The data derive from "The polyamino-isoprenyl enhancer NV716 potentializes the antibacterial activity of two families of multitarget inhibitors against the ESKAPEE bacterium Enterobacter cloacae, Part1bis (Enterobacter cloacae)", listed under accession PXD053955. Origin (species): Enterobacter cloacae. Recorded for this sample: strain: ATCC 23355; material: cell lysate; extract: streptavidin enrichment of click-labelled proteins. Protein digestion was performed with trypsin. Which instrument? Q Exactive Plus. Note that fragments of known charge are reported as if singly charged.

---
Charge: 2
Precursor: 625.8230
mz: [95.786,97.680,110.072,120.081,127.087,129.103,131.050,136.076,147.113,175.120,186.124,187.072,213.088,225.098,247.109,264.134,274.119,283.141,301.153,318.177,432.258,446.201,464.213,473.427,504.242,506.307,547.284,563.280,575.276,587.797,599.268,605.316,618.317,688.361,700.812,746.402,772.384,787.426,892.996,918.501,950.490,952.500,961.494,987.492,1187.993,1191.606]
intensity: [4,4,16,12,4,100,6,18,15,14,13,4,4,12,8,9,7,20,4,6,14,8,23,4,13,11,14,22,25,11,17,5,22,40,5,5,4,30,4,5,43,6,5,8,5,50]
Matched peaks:
* 147.113 = y1 +K
* 318.177 = y3 +GN
* 504.242 = y5 +GE
* 575.276 = y6 +A
* 688.361 = y7 +L
* 787.426 = y8 +V
* 950.490 = y9 +Y
* 301.153 = b3 +DGK
* 464.213 = b4 +Y
* 563.280 = b5 +V
* 129.103 = y1-18
* 283.141 = b3-18
* 446.201 = b4-18
* 136.076 = immonium Y
Candidate: DGKYVLAGEGNK - near certain
Modified residues: none; Precursor mass error: +0.9 ppm; Share of listed intensity explained: 54%; Cleavages seen: 7 of 11; Neutral mass: 1249.631 Da; Order not shown by the fragments: D1-K3, G8-E9, G10-N11